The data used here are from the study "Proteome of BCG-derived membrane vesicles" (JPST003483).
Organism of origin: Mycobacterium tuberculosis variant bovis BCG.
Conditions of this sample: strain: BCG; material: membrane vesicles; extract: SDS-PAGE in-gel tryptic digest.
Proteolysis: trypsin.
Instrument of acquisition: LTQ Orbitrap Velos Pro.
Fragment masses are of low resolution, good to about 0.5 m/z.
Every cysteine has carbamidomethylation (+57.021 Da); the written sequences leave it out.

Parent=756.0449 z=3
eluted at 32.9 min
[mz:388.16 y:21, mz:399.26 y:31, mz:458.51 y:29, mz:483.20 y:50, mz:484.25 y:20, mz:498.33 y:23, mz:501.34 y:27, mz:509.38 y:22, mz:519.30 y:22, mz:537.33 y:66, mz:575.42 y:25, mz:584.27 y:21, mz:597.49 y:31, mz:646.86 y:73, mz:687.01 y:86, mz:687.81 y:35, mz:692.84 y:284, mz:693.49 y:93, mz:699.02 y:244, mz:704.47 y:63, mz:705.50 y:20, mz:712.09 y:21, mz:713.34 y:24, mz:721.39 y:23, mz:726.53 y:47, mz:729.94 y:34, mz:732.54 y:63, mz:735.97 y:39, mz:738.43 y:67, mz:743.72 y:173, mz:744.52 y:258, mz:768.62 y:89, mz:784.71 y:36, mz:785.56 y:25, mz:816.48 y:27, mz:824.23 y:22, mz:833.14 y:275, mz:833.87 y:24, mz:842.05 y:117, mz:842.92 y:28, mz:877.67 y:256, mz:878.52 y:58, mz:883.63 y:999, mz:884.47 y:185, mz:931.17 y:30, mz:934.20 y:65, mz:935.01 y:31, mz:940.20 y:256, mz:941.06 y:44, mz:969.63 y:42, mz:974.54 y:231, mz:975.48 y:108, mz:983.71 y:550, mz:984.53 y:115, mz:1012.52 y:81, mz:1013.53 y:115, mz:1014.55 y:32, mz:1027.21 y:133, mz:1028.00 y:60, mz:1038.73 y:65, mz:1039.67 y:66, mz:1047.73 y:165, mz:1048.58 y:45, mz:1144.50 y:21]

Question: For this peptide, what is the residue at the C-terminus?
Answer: The residue is arginine (R).

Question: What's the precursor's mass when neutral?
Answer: The calculation (m/z − 1.00728) × 3 returns 2265.113 Da.

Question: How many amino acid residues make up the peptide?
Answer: Number of residues: 19.

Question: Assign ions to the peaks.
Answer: 597.49 y9 2+, 646.86 y10 2+ +V, 704.47 y11 2+ +D, 768.62 y12 2+ +Q, 833.14 y13 2+ +E, 883.63 y14 2+ +T, 940.20 y15 2+ +L, 983.71 y16 2+ +S, 1047.73 y17 2+ +Q, 699.02 y17 3+, 388.16 b4, 501.34 b5 +L, 1012.52 y8-H2O, 1013.53 y8-NH3, 584.27 b6-H2O, 713.34 b7-H2O, 974.54 b9 or y16-H2O 2+, 1014.55 y8-NH3 13C

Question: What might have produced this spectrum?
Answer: ATQSLTEQDVYDGDRLWIR (confidence 0.99)

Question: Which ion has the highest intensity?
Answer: m/z 883.63: y14 2+, the last 14 residues (TEQDVYDGDRLWIR), charge 2+.